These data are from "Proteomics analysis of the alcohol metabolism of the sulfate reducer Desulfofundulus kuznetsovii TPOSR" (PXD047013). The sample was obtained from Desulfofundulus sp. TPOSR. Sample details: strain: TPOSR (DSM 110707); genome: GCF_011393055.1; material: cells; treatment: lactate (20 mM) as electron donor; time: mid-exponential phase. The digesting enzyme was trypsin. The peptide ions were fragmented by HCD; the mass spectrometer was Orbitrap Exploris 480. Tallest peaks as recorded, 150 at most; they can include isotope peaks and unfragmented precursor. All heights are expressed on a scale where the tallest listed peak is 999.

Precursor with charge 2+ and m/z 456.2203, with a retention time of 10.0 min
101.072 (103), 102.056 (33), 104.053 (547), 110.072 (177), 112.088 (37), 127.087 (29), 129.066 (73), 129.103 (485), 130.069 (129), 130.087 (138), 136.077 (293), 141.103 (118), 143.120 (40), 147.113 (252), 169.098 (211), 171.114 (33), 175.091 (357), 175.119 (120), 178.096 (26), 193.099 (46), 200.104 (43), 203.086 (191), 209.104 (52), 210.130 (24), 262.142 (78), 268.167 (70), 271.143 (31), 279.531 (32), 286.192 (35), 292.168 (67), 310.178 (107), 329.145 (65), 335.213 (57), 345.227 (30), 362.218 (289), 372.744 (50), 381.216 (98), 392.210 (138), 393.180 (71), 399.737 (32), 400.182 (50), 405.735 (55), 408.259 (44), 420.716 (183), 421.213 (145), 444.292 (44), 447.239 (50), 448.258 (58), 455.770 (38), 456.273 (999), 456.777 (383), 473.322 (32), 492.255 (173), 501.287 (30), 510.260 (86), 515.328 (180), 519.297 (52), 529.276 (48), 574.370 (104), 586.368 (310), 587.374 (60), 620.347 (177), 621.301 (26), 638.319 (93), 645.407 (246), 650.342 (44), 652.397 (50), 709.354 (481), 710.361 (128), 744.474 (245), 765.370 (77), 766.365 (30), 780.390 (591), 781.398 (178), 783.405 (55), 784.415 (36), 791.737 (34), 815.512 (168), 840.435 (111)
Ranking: {"MAAQEAYK": "99%"}
PTMs: none; Precursor error: +4.6 ppm; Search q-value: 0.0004; Precursor neutral mass: 910.426 Da
Fragment ions:
* 780.390 = y7
* 104.053 = Imm-M
* 129.103 = y1-H2O
* 709.354 = y6
* 175.091 = a2
* 136.077 = Imm-Y
* 147.113 = y1
* 203.086 = b2
* 781.398 = y7 iso1
* 492.255 = y4-H2O
* 130.087 = y1-NH3
* 710.361 = y6 iso1
* 310.178 = y2
* 101.072 = Imm-Q
* 381.216 = y3
* 638.319 = y5
* 510.260 = y4
* 292.168 = y2-H2O
* 329.145 = internal AQE
* 400.182 = internal AAQE
* 102.056 = Imm-E
* 271.143 = internal AAQ